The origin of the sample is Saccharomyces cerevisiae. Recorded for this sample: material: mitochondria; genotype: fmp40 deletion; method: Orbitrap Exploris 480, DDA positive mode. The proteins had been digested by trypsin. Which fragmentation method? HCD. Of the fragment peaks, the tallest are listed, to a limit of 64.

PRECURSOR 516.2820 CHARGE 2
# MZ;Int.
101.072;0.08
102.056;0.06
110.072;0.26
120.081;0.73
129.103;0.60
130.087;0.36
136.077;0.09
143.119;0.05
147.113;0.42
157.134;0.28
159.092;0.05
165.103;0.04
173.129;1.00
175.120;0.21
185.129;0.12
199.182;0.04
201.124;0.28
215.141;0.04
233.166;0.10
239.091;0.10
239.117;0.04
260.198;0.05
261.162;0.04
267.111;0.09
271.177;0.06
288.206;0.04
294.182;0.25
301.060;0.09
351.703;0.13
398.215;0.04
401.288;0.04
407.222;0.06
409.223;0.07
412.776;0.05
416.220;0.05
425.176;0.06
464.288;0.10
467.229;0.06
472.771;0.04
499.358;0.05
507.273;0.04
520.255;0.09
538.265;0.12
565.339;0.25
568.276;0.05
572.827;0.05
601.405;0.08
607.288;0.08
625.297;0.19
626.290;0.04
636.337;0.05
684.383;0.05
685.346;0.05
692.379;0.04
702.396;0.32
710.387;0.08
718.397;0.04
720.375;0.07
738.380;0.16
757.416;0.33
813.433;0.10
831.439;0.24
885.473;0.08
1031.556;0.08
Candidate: SLEHTGIFK
Assignment confidence: high, 99%
PTMs: none
Calculated mass: 1030.5447 Da
Precursor mass error: +4.6 ppm
Explained intensity: 71%
Cleavages seen: 7 of 8
Protein: Mitochondrial import receptor subunit TOM70 (TOM70, P07213)
Protein positions: 332-340
Taxon: Saccharomyces cerevisiae
Measured neutral mass: 1030.549 Da
Identified fragments: y1 +K (147.113), y2 +F (294.182), y4 +GI (464.288), y5 +T (565.339), y6 +H (702.396), y6 2+ (351.703), y7 +E (831.439), y7 2+ (416.220), b2 +SL (201.124), b4 +EH (467.229), b5 +T (568.276), b6 +G (625.297), b7 +I (738.380), y1-H2O (129.103), y1-NH3 (130.087), y6-H2O (684.383), y7-H2O (813.433), y7-H2O 2+ (407.222), b6-H2O (607.288), b7-H2O (720.375), a2 (173.129), a7 (710.387), precursor-H2O 2+ (507.273), precursor (1031.556), IF-CO internal (233.166), HT internal (239.117), IF internal (261.162), EH internal (267.111), HTGI internal (409.223), immonium E (102.056), immonium H (110.072), immonium F (120.081)